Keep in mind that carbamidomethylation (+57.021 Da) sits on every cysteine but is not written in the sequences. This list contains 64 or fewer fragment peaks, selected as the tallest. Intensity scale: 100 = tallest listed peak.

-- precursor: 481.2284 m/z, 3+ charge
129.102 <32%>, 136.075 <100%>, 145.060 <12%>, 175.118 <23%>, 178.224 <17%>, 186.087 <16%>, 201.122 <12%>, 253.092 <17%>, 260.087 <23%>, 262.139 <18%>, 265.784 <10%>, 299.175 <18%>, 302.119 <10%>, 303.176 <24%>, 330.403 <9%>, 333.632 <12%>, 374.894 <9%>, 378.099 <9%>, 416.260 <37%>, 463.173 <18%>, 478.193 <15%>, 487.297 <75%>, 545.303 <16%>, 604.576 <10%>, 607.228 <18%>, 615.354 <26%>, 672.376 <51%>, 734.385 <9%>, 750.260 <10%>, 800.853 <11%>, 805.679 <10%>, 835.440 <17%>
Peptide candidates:
1. SGDFAEYGQALQR: high, 99%
Elemental formula: C62H92N18O22
Calculated mass: 1440.6634 Da
Error: +0.0 ppm
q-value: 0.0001
Protein match: UPF0182 protein MSMEG_1959/MSMEI_1915 (MSMEG_1959, A0QTT7)
Protein positions: 979-991
Species: Mycolicibacterium smegmatis
What each peak is:
136.08 → Imm-Y
145.06 → b2
175.12 → y1
186.09 → GQ internal
260.09 → b3
303.18 → y2
416.26 → y3
478.19 → b5
487.30 → y4
607.23 → b6
615.35 → y5
672.38 → y6
835.44 → y7

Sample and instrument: In terms of species, the sample is from Mycolicibacterium smegmatis. The sample: material: cells; genotype: ApeB-FLAG; treatment: anhydrotetracycline induction; dose: 10 ng/mL anhydrotetracycline; time: stationary phase (24 h); medium: Middlebrook 7H9 with 0.2% glycerol and 0.05% Tween 80; extract: anti-FLAG immunoprecipitation eluate. Proteolytic enzyme: trypsin. MS2 spectra: HCD, acquired on Orbitrap Fusion Lumos.